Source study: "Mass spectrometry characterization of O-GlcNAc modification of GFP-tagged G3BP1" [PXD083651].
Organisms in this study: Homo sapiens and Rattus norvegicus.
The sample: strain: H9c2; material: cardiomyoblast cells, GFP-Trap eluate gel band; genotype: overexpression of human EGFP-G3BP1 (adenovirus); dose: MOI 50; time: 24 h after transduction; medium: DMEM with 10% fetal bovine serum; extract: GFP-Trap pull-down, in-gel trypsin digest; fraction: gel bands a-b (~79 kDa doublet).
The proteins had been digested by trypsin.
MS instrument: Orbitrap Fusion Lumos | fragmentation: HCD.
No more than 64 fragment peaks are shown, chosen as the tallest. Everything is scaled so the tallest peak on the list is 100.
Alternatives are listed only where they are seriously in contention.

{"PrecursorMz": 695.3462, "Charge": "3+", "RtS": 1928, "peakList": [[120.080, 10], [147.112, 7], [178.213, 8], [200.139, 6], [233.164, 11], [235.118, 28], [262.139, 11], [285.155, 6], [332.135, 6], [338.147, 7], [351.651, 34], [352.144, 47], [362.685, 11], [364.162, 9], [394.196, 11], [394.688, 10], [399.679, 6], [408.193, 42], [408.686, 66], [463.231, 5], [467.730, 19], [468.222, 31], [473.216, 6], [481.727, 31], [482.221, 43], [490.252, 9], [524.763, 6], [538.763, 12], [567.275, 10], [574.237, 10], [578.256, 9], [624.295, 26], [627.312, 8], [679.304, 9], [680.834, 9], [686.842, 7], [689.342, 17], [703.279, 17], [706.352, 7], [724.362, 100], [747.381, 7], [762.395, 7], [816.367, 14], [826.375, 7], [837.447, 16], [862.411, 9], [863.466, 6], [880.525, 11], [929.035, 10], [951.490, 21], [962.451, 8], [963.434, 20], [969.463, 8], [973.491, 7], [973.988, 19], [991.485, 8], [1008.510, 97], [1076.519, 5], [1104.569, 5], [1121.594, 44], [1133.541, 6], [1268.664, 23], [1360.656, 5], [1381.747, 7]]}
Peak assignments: 120.08 (F immonium), 147.11 (y1), 235.12 (b2), 262.14 (y2), 285.16 (int(IGN)), 332.14 (b3-H2O), 352.14 (b6(2+)), 362.69 (y6(2+)), 364.16 (int(PHE)), 399.68 (b7-H2O(2+)), 408.69 (b7(2+)), 463.23 (int(PHEV)), 467.73 (y8-NH3(2+)), 482.22 (b8(2+)), 490.25 (y4), 538.76 (b9(2+)), 567.28 (b10(2+)), 574.24 (b5), 578.26 (int(PHEVD)), 624.30 (b11(2+)), 627.31 (y5), 679.30 (int(PDSHQ[Deamidated]L)), 680.83 (b12(2+)), 689.34 (precursor-H2O(3+)), 703.28 (b6), 706.35 (y6-H2O), 724.36 (y6), 747.38 (y13-NH3(2+)), 816.37 (b7), 837.45 (y7), 862.41 (b15(2+)), 951.49 (y8), 963.43 (b8), 969.46 (b17(2+)), 973.99 (y17(2+)), 991.49 (y9-NH3), 1008.51 (y9), 1076.52 (b9), 1104.57 (y10-NH3), 1121.59 (y10), 1133.54 (b10), 1268.66 (y11), 1360.66 (b12), 1381.75 (y12)
Likeliest peptide: HPDSHQ[Deamidated]LFIGNLPHEVDK, probability 0.98
PTMs: deamidation on Q6
Elemental formula: C93H138N26O29
Calculated monoisotopic mass: 2083.0123 Da
Explained intensity: 76%
Bond coverage: 15 of 17